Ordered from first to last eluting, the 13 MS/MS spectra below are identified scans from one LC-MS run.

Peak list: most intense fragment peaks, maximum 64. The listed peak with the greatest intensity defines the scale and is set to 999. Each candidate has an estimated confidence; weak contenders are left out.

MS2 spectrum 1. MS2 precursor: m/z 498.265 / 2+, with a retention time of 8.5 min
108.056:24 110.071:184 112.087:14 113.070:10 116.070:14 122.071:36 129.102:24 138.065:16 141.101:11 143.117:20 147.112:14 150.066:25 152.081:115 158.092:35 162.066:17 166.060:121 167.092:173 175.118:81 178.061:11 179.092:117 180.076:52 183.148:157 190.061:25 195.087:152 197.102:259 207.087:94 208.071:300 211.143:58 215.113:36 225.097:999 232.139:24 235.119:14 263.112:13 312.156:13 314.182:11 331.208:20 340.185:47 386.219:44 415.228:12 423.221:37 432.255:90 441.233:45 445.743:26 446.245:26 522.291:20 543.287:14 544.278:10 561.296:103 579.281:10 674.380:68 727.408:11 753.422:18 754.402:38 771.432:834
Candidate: SHPIETVGR
Match confidence: 99%
Bond coverage: 7 of 8
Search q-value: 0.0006
Fragment matches:
b(2)+ 225.097
y(7)+ 771.432
a(2)+ 197.102
imm(H) 110.071
PI-CO internal 183.148
y(5)+ 561.296
b(2)-H2O+ 207.087
y(4)+ 432.255
y(1)+ 175.118
y(6)+ 674.380
PI internal 211.143
PIE internal 340.185
PIET internal 441.233
y(7)++ 386.219
y(7)-NH3+ 754.402
y(2)-NH3+ 215.113
y(1)-NH3+ 158.092
y(8)-H2O++ M+1 446.245
y(8)-H2O++ 445.743
y(2)+ 232.139
y(3)+ 331.208
y(7)-H2O+ 753.422
imm(R-NH3) 112.087
HP internal 235.119
y(5)-H2O+ 543.287
y(4)-NH3+ 415.228
y(3)-NH3+ 314.182

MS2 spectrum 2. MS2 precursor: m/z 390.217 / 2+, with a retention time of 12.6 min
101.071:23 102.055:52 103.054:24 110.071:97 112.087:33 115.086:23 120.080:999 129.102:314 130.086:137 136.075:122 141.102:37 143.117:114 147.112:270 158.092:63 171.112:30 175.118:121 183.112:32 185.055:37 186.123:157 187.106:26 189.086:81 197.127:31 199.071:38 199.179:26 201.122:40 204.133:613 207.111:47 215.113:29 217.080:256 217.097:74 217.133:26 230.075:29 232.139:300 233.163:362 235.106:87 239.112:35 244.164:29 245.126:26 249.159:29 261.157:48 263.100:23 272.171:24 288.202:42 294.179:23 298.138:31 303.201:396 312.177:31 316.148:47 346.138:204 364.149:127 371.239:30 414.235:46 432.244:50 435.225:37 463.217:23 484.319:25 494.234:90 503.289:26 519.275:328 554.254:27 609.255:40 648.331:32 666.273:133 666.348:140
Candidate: IFSEVGK
Match confidence: 99%
Bond coverage: 6 of 6
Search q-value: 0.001
Fragment matches:
imm(F) 120.080
y(2)+ 204.133
y(3)+ 303.201
a(2)+ 233.163
y(5)+ 519.275
y(1)-H2O+ 129.102
y(1)+ 147.112
SE internal 217.080
FSE-H2O internal 346.138
y(2)-H2O+ 186.123
y(6)+ 666.348
y(1)-NH3+ 130.086
FSE internal 364.149
FS internal 235.106
SE-CO internal 189.086
FS-H2O internal 217.097
imm(E) 102.055
y(4)+ 432.244
b(2)+ 261.157
FS-CO internal 207.111
SEV internal 316.148
y(4)-H2O+ 414.235
SE-H2O internal 199.071
y(6)-H2O+ 648.331
SEV-H2O internal 298.138
y(2)-NH3+ 187.106
FSEV internal 463.217

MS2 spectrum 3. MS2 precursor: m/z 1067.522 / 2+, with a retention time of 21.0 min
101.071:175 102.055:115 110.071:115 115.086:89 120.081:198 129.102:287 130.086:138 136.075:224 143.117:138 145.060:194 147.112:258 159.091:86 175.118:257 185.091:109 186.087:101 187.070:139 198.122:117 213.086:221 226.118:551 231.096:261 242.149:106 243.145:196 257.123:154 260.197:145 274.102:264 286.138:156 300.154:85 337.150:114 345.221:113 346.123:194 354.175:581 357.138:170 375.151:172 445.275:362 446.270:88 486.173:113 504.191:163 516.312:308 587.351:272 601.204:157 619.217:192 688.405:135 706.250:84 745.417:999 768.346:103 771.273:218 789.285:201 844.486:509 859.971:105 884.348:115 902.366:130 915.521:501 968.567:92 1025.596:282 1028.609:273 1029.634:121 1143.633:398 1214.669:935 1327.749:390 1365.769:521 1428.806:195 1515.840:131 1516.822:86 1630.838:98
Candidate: SGETEDSTIADLAVGTAAGQIK
Match confidence: 99%
Bond coverage: 19 of 21
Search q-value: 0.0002
Fragment matches:
y(8)+ 745.417
y(13)+ 1214.669
y(9)+ 844.486
y(10)+ 915.521
y(12)+ 1143.633
y(14)+ 1327.749
y(4)+ 445.275
y(5)+ 516.312
y(1)-H2O+ 129.102
y(11)+ 1028.609
y(6)+ 587.351
b(3)+ 274.102
ET internal 231.096
y(1)+ 147.112
ET-H2O internal 213.086
b(8)-H2O+ 789.285
y(15)+ 1428.806
b(2)+ 145.060
TED internal 346.123
b(6)+ 619.217
imm(Q) 101.071
b(4)+ 375.151
b(4)-H2O+ 357.138
b(5)+ 504.191
b(6)-H2O+ 601.204
AGQ internal 257.123
y(2)+ 260.197
GE internal 187.070
y(1)-NH3+ 130.086
y(7)+ 688.405
y(16)+ 1515.840
b(9)-H2O+ 902.366
imm(E) 102.055
QI internal 242.149
GQ internal 186.087
y(17)+ 1630.838
IAD internal 300.154
b(7)+ 706.250

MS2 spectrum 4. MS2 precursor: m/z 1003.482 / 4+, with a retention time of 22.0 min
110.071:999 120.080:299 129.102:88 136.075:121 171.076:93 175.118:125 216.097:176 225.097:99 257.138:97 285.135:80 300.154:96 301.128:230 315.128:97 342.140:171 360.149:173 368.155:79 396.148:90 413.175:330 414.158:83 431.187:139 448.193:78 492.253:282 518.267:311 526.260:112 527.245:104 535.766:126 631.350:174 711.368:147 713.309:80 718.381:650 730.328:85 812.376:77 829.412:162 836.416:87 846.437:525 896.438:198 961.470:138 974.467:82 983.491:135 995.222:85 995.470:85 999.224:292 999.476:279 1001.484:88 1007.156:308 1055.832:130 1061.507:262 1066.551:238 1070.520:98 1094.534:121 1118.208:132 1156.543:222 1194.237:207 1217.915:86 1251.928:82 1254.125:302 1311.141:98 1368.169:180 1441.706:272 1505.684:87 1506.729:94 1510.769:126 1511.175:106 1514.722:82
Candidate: GSNTALDAVYHFNNPYDAIRPYVSAGFSHQSLGQTGR
Match confidence: 99%
Bond coverage: 20 of 36
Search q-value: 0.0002
Fragment matches:
imm(H) 110.071
y(7)+ 718.381
y(8)+ 846.437
b(5)-H2O+ 413.175
y(5)+ 518.267
y(27)+++ 1007.156
y(23)++ 1254.125
imm(F) 120.080
p-NH3++++ 999.224
y(9)++ 492.253
p-NH3++++ M+1 999.476
y(26)++ 1441.706
y(28)+++ 1061.507
y(20)++ 1066.551
YH internal 301.128
y(31)+++ 1156.543
y(32)+++ 1194.237
y(17)++ 896.438
y(25)++ 1368.169
NT internal 216.097
y(6)+ 631.350
b(4)+ 360.149
b(4)-H2O+ 342.140
b(9)+ 829.412
y(20)+++ 711.368
b(5)+ 431.187
y(26)+++ 961.470
y(9)+ 983.491
y(30)+++ 1118.208
b(29)+++ 1055.832
y(10)++ 535.766
y(1)+ 175.118
imm(Y) 136.075
y(29)+++ 1094.534
b(6)-H2O+ 526.260
b(6)-NH3+ 527.245
SH internal 225.097
y(10)+ 1070.520
y(24)++ 1311.141
HF-CO internal 257.138
ALD internal 300.154
y(23)+++ 836.416
b(28)-H2O++ 1505.684
y(33)+++ 1217.915
b(8)+ 730.328
b(5)-NH3+ 414.158
b(10)-H2O+ 974.467
b(28)++ 1514.722
b(8)-NH3+ 713.309
HF internal 285.135
YHF internal 448.193
b(9)-NH3+ 812.376

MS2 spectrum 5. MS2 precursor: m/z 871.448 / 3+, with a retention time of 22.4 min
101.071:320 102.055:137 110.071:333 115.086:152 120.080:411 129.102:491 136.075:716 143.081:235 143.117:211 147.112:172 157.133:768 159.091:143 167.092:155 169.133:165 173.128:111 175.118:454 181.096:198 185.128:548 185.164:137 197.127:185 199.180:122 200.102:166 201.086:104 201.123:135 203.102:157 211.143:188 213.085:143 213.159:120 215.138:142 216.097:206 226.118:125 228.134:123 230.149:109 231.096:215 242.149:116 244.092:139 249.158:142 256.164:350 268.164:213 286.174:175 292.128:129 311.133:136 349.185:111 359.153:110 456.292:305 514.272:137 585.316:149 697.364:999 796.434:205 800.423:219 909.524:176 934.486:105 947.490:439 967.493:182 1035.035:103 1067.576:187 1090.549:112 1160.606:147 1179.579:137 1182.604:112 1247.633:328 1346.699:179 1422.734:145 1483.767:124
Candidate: AALYQQAEAQLDKDSALVPVYYR
Match confidence: 90%
Bond coverage: 8 of 22
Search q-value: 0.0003
Fragment matches:
y(5)+ 697.364
imm(Y) 136.075
y(1)+ 175.118
b(3)+ 256.164
imm(Q) 101.071
b(2)+ 143.081
y(6)+ 796.434
y(9)+ 1067.576
y(7)+ 909.524
a(2)+ 115.086
imm(E) 102.055
y(10)+ 1182.604
y(5)++ 349.185
DKD internal 359.153

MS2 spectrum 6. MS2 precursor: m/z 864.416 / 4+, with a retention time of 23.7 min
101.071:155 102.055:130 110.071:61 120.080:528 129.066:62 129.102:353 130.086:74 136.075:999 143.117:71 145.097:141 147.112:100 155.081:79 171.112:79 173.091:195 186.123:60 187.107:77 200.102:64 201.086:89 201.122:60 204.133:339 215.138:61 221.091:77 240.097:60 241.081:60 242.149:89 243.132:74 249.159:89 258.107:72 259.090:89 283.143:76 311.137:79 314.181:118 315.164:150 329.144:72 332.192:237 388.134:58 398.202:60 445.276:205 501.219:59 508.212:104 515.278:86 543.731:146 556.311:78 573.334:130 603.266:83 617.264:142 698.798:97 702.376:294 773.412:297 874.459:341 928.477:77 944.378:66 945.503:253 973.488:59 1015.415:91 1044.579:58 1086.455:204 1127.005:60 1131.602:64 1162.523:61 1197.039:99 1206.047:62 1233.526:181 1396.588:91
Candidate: YGENSHQQAAFYIEEEVKEASVATAEQLQGK
Match confidence: 99%
Bond coverage: 19 of 30
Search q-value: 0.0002
Fragment matches:
imm(Y) 136.075
imm(F) 120.080
y(1)-H2O+ 129.102
y(8)+ 874.459
y(2)+ 204.133
y(7)+ 773.412
y(6)+ 702.376
y(9)+ 945.503
y(3)+ 332.192
y(4)+ 445.276
b(10)+ 1086.455
AT internal 173.091
b(11)+ 1233.526
imm(Q) 101.071
y(3)-NH3+ 315.164
b(10)++ 543.731
b(11)++ 617.264
AT-CO internal 145.097
y(5)+ 573.334
imm(E) 102.055
y(3)-H2O+ 314.181
b(9)++ 508.212
y(1)+ 147.112
b(21)-H2O++ 1197.039
b(12)++ 698.798
b(9)+ 1015.415
b(12)+ 1396.588
QL internal 242.149
EE internal 259.090
EA internal 201.086
VA internal 171.112
AT-H2O internal 155.081
FY internal 311.137
y(5)-NH3+ 556.311
y(2)-NH3+ 187.107
b(2)+ 221.091
y(9)-NH3+ 928.477
FY-CO internal 283.143
y(1)-NH3+ 130.086
IE internal 243.132
EQ internal 258.107
AEQ internal 329.144
VA-CO internal 143.117
b(8)+ 944.378
QA internal 200.102
y(11)+ 1131.602
b(21)++ 1206.047
b(20)++ 1162.523
imm(H) 110.071
IE-CO internal 215.138
b(19)++ 1127.005
y(2)-H2O+ 186.123
EE-H2O internal 241.081
EQ-H2O internal 240.097
y(18)++ 973.488
IEEE internal 501.219
EEE internal 388.134

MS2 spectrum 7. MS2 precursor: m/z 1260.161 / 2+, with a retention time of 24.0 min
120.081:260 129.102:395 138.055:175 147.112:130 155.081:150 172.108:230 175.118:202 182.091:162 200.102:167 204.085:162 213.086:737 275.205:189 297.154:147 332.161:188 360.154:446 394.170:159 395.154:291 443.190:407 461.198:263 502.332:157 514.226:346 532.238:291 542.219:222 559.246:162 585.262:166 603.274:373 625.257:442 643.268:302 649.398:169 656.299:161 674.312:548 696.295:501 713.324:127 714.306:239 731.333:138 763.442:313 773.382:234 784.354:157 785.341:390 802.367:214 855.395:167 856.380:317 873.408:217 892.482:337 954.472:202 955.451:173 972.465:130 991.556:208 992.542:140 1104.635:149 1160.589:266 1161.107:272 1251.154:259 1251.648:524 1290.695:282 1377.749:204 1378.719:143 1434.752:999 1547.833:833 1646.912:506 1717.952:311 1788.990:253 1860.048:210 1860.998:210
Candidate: QAPDFTAAAVLGSGEIVENFNLKK
Match confidence: 99%
Bond coverage: 18 of 23
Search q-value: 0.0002
Fragment matches:
y(13)+ 1434.752
y(14)+ 1547.833
PD internal 213.086
p-NH3++ 1251.648
y(15)+ 1646.912
PDF internal 360.154
y(1)-H2O+ 129.102
b(8)-NH3+ 785.341
PDFTAA internal 603.274
y(7)+ 892.482
b(9)-NH3+ 856.380
y(6)+ 763.442
y(16)+ 1717.952
b(6)-NH3+ 643.268
PDFTA internal 532.238
b(4)-NH3+ 395.154
y(11)+ 1290.695
y(22)++ 1160.589
PDFT internal 461.198
imm(F) 120.081
p-H2O++ 1251.154
y(17)+ 1788.990
b(7)-NH3+ 714.306
a(2)+ 172.108
b(5)-NH3+ 542.219
b(9)+ 873.408
b(8)+ 802.367
y(8)+ 991.556
y(12)+ 1377.749
b(10)-H2O+ 954.472
y(2)+ 275.205
b(10)-NH3+ 955.451
y(5)+ 649.398
b(9)-H2O+ 855.395
b(2)+ 200.102
b(2)-H2O+ 182.091
b(5)+ 559.246
b(4)-H2O+ 394.170
b(8)-H2O+ 784.354
y(4)+ 502.332
y(9)+ 1104.635
b(3)+ 297.154
b(7)+ 731.333
y(1)+ 147.112
b(10)+ 972.465
b(7)-H2O+ 713.324

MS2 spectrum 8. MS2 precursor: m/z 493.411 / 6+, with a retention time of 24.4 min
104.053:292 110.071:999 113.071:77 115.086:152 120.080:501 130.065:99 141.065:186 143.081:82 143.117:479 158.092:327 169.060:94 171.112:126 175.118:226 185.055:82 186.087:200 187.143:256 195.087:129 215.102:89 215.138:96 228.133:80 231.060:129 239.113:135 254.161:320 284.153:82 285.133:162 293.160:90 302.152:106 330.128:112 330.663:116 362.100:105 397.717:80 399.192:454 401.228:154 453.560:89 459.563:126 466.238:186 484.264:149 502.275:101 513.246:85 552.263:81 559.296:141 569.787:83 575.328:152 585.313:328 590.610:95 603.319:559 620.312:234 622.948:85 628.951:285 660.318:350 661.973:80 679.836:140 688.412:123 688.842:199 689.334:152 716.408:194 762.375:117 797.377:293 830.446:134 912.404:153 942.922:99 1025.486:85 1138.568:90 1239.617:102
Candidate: RPFTTLNAAVDDMFHTLIDHGHYQR
Match confidence: 99%
Bond coverage: 21 of 24
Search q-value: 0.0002
Fragment matches:
imm(H) 110.071
b(5)+ 603.319
imm(F) 120.080
AV-CO internal 143.117
y(6)++ 399.192
y(5)+ 660.318
b(5)-H2O+ 585.313
y(1)-NH3+ 158.092
b(2)+ 254.161
y(6)+ 797.377
imm(M) 104.053
y(15)+++ 628.951
TL-CO internal 187.143
y(10)++ 620.312
y(1)+ 175.118
NA internal 186.087
y(11)++ 688.842
b(6)+ 716.408
y(3)+ 466.238
FH internal 285.133
b(3)+ 401.228
y(7)+ 912.404
a(5)+ 575.328
AA-CO internal 115.086
b(4)-H2O+ 484.264
y(11)-H2O++ 679.836
HT internal 239.113
b(7)+ 830.446
HG internal 195.087
DD internal 231.060
y(11)+++ 459.563
AV internal 171.112
a(6)+ 688.412
y(12)++ 762.375
y(5)++ 330.663
VDD internal 330.128
y(4)++ 302.152
DDM internal 362.100
y(10)+ 1239.617
b(4)+ 502.275
y(15)++ 942.922
TL internal 215.138
y(14)+++ 590.610
b(5)-H2O++ 293.160
y(9)+ 1138.568
VD internal 215.102
y(8)++ 513.246
y(8)+ 1025.486
y(9)++ 569.787
AA internal 143.081
y(13)+++ 552.263
LN internal 228.133
y(16)+++ 661.973

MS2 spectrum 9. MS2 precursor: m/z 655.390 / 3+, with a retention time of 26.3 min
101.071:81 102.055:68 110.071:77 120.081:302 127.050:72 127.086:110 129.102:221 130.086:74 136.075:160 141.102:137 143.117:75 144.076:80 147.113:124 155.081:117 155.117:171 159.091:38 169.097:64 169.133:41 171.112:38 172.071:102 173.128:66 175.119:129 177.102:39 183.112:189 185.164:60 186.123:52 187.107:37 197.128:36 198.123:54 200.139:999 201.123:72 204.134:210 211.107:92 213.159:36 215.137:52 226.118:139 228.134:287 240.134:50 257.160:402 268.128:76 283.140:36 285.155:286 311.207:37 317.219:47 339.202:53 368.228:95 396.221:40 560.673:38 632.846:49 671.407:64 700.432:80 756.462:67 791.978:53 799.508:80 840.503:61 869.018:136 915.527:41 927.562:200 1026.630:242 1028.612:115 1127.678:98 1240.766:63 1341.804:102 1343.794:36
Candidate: NIGPAGLTLVIVRDDLLGK
Match confidence: 99%
Bond coverage: 12 of 18
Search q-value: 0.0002
Fragment matches:
a(2)+ 200.139
a(3)+ 257.160
b(2)+ 228.134
b(3)+ 285.155
y(1)-H2O+ 129.102
y(2)+ 204.134
GPA internal 226.118
PA-CO internal 141.102
y(17)++ 869.018
y(1)+ 147.113
GP internal 155.081
y(9)+ 1028.612
GP-CO internal 127.086
y(12)+ 1341.804
y(10)+ 1127.678
b(2)-NH3+ 211.107
b(3)-NH3+ 268.128
IG-CO internal 143.117
y(1)-NH3+ 130.086
y(14)++ 756.462
y(12)++ 671.407
PA internal 169.097
y(11)+ 1240.766
y(16)++ 840.503
LV-CO internal 185.164
y(15)++ 791.978
IGPA internal 339.202
y(2)-H2O+ 186.123
LT internal 215.137
y(3)+ 317.219
y(8)+ 915.527
y(16)+++ 560.673
IG internal 171.112
y(2)-NH3+ 187.107
LV internal 213.159
LT-H2O internal 197.128
GPAG internal 283.140

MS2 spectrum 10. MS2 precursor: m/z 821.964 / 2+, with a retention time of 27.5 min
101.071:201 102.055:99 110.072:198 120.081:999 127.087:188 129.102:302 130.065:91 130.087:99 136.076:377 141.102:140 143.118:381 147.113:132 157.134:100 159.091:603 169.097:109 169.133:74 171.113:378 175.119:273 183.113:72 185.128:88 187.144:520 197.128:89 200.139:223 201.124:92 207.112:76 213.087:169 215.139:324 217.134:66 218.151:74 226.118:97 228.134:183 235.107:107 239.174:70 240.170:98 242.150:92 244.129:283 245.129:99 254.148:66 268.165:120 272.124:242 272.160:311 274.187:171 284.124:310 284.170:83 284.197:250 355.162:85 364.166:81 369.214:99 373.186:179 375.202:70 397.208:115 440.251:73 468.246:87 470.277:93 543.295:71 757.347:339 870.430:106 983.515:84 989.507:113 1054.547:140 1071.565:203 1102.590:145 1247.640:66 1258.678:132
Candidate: TLGIGVINFAYYLAK
Match confidence: 99%
Bond coverage: 7 of 14
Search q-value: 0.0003
Fragment matches:
imm(F) 120.081
a(2)+ 187.144
imm(Y) 136.076
b(2)+ 215.139
b(3)+ 272.160
y(1)-H2O+ 129.102
LGI internal 284.197
y(2)-H2O+ 200.139
GIG internal 228.134
y(9)+ 1102.590
y(1)+ 147.113
y(11)+ 1258.678
y(8)+ 989.507
y(1)-NH3+ 130.087
y(2)-NH3+ 201.124
b(2)-H2O+ 197.128
y(2)+ 218.151
INF internal 375.202
b(3)-H2O+ 254.148

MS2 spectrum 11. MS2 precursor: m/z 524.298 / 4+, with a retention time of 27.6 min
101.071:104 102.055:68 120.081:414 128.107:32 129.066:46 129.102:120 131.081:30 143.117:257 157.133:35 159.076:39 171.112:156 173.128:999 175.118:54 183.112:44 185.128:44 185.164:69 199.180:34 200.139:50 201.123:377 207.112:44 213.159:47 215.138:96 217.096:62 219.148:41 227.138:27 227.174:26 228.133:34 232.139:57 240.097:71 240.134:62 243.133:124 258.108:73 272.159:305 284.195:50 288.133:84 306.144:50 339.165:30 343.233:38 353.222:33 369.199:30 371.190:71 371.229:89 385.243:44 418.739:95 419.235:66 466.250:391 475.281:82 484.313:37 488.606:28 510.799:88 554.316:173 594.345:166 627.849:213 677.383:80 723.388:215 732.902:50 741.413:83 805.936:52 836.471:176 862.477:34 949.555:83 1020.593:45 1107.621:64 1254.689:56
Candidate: SLAVLEQVFSALLEKPHGR
Match confidence: 99%
Bond coverage: 16 of 18
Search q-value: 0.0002
Fragment matches:
a(2)+ 173.128
imm(F) 120.081
y(4)+ 466.250
b(2)+ 201.123
b(3)+ 272.159
AV-CO internal 143.117
y(6)+ 723.388
y(11)++ 627.849
y(7)+ 836.471
y(10)++ 554.316
y(5)+ 594.345
AV internal 171.112
LE internal 243.133
imm(Q) 101.071
LE-CO internal 215.138
y(7)++ 418.739
b(4)+ 371.229
y(9)++ 510.799
FSA-H2O internal 288.133
y(8)+ 949.555
b(7)+ 741.413
y(8)++ 475.281
y(12)++ 677.383
EQ internal 258.108
EQ-H2O internal 240.097
LEQ internal 371.190
VL-CO internal 185.164
imm(E) 102.055
y(10)+ 1107.621
y(2)+ 232.139
y(11)+ 1254.689
y(1)+ 175.118
y(14)++ 805.936
QV-CO internal 200.139
y(13)-NH3++ 732.902
FSA internal 306.144
LAV internal 284.195
VL internal 213.159
y(9)+ 1020.593
SALL internal 385.243
b(2)-H2O+ 183.112
LA internal 185.128
SA internal 159.076
a(4)+ 343.233
b(5)+ 484.313
LA-CO internal 157.133
y(15)++ 862.477
QV internal 228.133
LL-CO internal 199.180
y(3)+ 369.199
SA-CO internal 131.081
LL internal 227.174

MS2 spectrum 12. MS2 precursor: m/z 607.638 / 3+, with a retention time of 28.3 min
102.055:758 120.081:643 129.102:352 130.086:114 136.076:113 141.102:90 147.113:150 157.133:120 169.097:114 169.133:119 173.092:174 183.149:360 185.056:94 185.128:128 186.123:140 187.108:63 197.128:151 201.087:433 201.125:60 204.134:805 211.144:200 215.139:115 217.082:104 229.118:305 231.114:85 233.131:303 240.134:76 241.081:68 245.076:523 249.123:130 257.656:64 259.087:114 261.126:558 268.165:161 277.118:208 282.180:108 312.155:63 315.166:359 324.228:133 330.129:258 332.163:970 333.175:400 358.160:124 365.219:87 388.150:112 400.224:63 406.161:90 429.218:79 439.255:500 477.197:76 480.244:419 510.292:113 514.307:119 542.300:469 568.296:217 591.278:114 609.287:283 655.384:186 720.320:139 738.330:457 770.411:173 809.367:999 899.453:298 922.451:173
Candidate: M[Oxidation]IAPILDEIAEEFEGK
Match confidence: 99%
Bond coverage: 14 of 15
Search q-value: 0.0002
Fragment matches:
y(7)+ 809.367
b(3)+ 332.163
y(2)+ 204.134
imm(E) 102.055
imm(F) 120.081
b(2)+ 261.126
DE internal 245.076
PILD internal 439.255
b(5)+ 542.300
y(6)+ 738.330
AE internal 201.087
y(4)+ 480.244
y(3)+ 333.175
PI-CO internal 183.149
y(3)-H2O+ 315.166
y(1)-H2O+ 129.102
LD internal 229.118
a(2)+ 233.131
b(8)+ 899.453
y(5)+ 609.287
AEE internal 330.129
PILDE internal 568.296
EF internal 277.118
PI internal 211.144
b(6)+ 655.384
AE-CO internal 173.092
y(8)+ 922.451
b(7)+ 770.411
b(3)-CH4SO+ 268.165
b(2)-CH4SO+ 197.128
y(1)+ 147.113
y(2)-H2O+ 186.123
y(6)-H2O+ 720.320
PIL internal 324.228
EF-CO internal 249.123
IA internal 185.128
LDE internal 358.160
IA-CO internal 157.133
a(5)+ 514.307
y(5)-H2O+ 591.278
AP internal 169.097
y(1)-NH3+ 130.086
EEF-H2O internal 388.150
IAP internal 282.180
DE-CO internal 217.082
AP-CO internal 141.102
EEF internal 406.161
b(4)-CH4SO+ 365.219
b(4)+ 429.218
AEEF internal 477.197
y(2)-NH3+ 187.108
LD-CO internal 201.125

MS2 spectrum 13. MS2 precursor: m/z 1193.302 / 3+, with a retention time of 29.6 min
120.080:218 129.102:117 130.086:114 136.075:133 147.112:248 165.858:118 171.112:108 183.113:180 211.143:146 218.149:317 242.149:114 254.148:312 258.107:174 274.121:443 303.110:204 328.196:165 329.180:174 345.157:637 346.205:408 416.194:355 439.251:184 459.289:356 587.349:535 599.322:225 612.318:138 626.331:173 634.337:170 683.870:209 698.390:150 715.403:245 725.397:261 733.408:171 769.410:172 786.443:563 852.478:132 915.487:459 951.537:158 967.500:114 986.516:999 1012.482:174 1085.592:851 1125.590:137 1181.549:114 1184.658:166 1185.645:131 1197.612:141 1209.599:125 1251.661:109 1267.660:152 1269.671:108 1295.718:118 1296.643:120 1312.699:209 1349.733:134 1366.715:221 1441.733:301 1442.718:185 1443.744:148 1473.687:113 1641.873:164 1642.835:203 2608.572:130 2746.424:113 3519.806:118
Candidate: LC[Carbamidomethyl]AAPLVEGTLAAVVAANSGASLEQVVAEAQGALQAK
Match confidence: 99%
Bond coverage: 22 of 36
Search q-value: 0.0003
Fragment matches:
y(10)+ 986.516
y(11)+ 1085.592
b(3)+ 345.157
y(8)+ 786.443
y(6)+ 587.349
y(9)+ 915.487
b(2)+ 274.121
y(3)+ 346.205
y(4)+ 459.289
b(4)+ 416.194
y(2)+ 218.149
y(14)+ 1441.733
b(7)+ 725.397
y(1)+ 147.112
y(7)+ 715.403
b(14)+ 1366.715
y(13)+ 1312.699
C[Carbamidomethyl]AA internal 303.110
PLVE internal 439.251
EQ internal 258.107
y(3)-NH3+ 329.180
b(6)+ 626.331
y(8)-NH3+ 769.410
y(12)+ 1184.658
y(3)-H2O+ 328.196
y(16)+ 1641.873
b(13)+ 1267.660
y(7)-NH3+ 698.390
PL internal 211.143
b(11)+ 1125.590
y(1)-H2O+ 129.102
y(1)-NH3+ 130.086
LQ internal 242.149
AV internal 171.112

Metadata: Protease for the digest: trypsin. Spectra were acquired by HCD fragmentation; the instrument was Q Exactive HF.